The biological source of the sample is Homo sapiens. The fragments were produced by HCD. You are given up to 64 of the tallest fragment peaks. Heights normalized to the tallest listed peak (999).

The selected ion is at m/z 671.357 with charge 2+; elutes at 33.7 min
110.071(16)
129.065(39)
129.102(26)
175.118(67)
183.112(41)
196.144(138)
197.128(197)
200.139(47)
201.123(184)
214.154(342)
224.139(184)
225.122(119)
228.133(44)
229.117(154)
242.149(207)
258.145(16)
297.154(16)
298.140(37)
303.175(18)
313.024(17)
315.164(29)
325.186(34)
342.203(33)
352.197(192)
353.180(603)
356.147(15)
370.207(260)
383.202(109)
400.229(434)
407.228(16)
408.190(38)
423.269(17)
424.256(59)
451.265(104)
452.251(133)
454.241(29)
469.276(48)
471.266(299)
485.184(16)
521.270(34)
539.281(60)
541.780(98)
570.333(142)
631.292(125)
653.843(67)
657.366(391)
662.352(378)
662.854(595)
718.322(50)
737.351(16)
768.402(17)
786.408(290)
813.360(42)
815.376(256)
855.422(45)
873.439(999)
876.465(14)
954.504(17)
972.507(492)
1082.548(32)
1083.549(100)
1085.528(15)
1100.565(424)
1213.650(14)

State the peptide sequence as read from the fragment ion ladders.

The precursor's neutral mass is 1340.699 Da, given m/z 671.357 and charge 2+.

The y series goes from the C-terminus, and its starting value is water plus a proton (19.018):
y1 175.118: +156.100 = R
y ion 303.175: +128.057 = a gap that could be Q, or A + G
y ion 400.229: +97.054 = P
y ion 471.266: +71.037 = A
y ion 570.333: +99.067 = V
y ion 657.366: +87.033 = S
y ion 786.408: +129.042 = E
y ion 873.439: +87.031 = S
y ion 972.507: +99.068 = V
y ion 1100.565: +128.058 = Q
y ion 1213.650: +113.085 = L/I
Remaining mass between the last y ion and MH+: 128.06 = Q

For the b series, read from the N-terminus and start from a proton (1.007):
b2 242.149: +241.142 = a gap that could be L/I + Q
b3 370.207: +128.058 = Q
b4 469.276: +99.069 = V

From these steps alone: QLQVSESVAP[gap 128.057]R. L is written for L/I.

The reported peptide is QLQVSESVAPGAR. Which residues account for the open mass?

The gap of 128.057 is GA, calculated 128.059.
Total: 1340.705 Da calculated, 1340.699 Da from the precursor.

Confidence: 0.99
Identified fragments: 129.065 (int(GA)), 175.118 (y1), 200.139 (int(QV-CO)), 214.154 (a2), 224.139 (b2-H2O), 225.122 (b2-NH3), 228.133 (int(QV)), 242.149 (b2), 258.145 (int(SVA)), 297.154 (int(APGA)), 303.175 (y3), 315.164 (int(QVS)), 325.186 (int(VAPG)), 352.197 (b3-H2O), 353.180 (b3-NH3), 370.207 (b3), 383.202 (y4-NH3), 400.229 (y4), 451.265 (b4-H2O), 452.251 (b4-NH3), 454.241 (y5-NH3), 469.276 (b4), 471.266 (y5), 539.281 (b5-NH3), 541.780 (y11-H2O 2+), 570.333 (y6), 657.366 (y7), 662.352 (precursor-H2O 2+), 662.854 (precursor-H2O 2+ M+1), 768.402 (y8-H2O), 786.408 (y8), 855.422 (y9-H2O), 873.439 (y9), 954.504 (y10-H2O), 972.507 (y10), 1082.548 (y11-H2O), 1100.565 (y11), 1213.650 (y12)